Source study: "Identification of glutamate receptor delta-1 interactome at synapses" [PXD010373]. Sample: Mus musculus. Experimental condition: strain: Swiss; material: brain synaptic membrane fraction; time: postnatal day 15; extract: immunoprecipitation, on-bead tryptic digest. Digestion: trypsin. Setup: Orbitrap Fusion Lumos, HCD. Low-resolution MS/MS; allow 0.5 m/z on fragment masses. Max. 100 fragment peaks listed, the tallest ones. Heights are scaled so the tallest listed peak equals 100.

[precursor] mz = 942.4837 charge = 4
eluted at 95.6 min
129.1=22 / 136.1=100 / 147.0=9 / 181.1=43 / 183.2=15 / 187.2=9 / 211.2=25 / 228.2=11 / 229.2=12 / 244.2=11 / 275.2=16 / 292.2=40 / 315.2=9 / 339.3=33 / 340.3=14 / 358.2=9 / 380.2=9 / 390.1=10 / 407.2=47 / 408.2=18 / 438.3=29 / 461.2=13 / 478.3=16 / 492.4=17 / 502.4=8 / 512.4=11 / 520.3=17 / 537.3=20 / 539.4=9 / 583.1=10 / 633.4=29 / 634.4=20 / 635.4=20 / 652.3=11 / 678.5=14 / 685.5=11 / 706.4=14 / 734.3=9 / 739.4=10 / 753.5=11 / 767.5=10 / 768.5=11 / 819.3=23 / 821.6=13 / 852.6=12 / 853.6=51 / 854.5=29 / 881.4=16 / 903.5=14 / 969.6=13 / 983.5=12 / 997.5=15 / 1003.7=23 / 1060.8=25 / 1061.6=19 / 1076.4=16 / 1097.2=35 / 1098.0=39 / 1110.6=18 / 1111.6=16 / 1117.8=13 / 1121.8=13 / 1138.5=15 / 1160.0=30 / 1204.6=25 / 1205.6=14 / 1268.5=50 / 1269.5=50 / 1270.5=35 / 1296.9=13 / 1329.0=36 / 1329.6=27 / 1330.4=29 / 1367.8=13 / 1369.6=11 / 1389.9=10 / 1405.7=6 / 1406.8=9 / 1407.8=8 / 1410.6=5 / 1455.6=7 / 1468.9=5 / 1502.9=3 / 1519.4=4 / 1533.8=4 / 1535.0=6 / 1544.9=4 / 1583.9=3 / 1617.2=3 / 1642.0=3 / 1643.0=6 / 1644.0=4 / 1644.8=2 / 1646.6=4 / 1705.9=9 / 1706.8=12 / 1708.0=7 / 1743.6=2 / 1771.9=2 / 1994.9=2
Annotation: nothing assigned
Best match: none found